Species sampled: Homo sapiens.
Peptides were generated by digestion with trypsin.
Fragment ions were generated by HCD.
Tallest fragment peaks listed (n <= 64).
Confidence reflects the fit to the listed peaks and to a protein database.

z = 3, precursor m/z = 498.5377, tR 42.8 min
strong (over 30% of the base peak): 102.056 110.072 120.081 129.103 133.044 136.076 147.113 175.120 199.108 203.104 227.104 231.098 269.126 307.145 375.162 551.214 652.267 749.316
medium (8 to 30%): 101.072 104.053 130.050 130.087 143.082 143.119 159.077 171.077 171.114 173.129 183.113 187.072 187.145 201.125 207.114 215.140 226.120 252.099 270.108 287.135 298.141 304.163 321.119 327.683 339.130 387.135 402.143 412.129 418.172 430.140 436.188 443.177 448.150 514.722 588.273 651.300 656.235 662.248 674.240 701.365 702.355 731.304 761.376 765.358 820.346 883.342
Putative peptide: EGTC(cam)PEAPTDEC(cam)K 99%
Molecular formula: C58H92N16O26S2 | Calculated mass: 1492.5810 Da | Mass error: +6.9 ppm | Bond coverage: 9 of 12 | Taxon: Homo sapiens
Fragment annotation: 102.056 is a1, 129.103 is y1-H2O, 130.087 is y1-NH3, 133.044 is C(cam) immonium, 147.113 is y1, 159.077 is a2, 171.114 is internal PT-CO, 187.072 is b2, 199.108 is internal PT, 227.104 is internal PE, 270.108 is b3-H2O, 298.141 is internal PEA, 307.145 is y2, 375.162 is y6++, 387.135 is internal C(cam)PE, 418.172 is y3-H2O, 430.140 is b4-H2O, 436.188 is y3, 443.177 is internal PTDE, 448.150 is b4, 514.722 is y9-H2O++, 551.214 is y4, 652.267 is y5, 656.235 is b6-H2O, 674.240 is b6, 731.304 is y6-H2O, 749.316 is y6, 820.346 is y7